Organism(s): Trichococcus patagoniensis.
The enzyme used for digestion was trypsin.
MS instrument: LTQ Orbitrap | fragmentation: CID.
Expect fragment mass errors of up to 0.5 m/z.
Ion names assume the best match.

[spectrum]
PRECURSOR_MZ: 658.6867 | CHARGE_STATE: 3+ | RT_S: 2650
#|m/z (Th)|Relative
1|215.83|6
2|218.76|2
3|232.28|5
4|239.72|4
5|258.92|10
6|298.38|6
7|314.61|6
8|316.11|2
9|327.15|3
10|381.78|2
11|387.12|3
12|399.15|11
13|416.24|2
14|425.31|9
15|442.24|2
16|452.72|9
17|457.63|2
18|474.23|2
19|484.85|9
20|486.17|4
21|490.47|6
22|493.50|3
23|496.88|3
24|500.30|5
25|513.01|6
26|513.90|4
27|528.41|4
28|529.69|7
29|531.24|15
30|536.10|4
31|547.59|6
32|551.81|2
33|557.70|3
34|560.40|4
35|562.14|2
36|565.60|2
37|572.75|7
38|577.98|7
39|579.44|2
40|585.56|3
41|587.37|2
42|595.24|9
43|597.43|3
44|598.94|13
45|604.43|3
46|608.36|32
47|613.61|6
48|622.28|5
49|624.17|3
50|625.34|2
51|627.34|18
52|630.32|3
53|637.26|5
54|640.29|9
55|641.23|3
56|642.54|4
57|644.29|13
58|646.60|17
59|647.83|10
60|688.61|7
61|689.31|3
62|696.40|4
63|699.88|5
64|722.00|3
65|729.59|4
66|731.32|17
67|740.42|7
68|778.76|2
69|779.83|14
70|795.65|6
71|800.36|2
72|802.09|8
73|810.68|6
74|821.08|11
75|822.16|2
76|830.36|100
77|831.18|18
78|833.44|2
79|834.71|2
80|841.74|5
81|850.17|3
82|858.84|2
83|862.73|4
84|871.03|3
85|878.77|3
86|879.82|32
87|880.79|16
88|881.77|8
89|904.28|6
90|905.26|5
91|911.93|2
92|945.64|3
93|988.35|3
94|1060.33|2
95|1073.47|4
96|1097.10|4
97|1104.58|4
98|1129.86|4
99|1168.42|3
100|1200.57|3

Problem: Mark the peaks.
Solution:
- y5, 531.24
- y7 +SL, 731.32
- y10^2 +RWA, 572.75
- y11^2 +A, 608.36
- y14^2 +DLD, 779.83
- y16^2 +VT, 879.82
- b4, 416.24
- b11^2, 622.28
- y6-17, 627.34
- b4-17, 399.15
- b9-18^2, 484.85
- y6 or b6, 644.29
- b8 or y15^2, 830.36

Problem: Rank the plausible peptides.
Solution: TNVTDLDARWASLLAAEK 0.99